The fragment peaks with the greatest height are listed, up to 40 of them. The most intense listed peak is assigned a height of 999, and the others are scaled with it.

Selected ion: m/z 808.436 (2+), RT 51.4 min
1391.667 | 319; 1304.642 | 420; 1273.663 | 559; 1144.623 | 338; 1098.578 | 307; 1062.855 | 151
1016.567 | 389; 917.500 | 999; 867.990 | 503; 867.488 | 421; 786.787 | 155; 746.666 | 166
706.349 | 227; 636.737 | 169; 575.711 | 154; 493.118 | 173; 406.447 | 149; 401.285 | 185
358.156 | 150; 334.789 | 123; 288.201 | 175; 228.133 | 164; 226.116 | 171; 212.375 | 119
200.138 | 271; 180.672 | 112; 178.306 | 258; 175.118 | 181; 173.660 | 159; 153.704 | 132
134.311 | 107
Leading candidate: LTQEQVSDSQVLIR (firm)
Chemical formula: C68H118N20O25
Monoisotopic mass: 1614.8577 Da
Explained intensity: 36%
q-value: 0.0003
Precursor neutral mass: 1614.857 Da
Order not shown by the fragments: L1-Q3, S7-V11
Explained peaks: 175.12 = y1 +R, 288.20 = y2 +I, 401.29 = y3 +L, 917.50 = y8, 1016.57 = y9 +V, 1144.62 = y10 +Q, 1273.66 = y11 +E

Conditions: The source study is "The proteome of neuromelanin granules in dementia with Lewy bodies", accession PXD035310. Sample source (organism): Homo sapiens. The protease used was trypsin. Instrument: Orbitrap Fusion Lumos; fragmentation: HCD.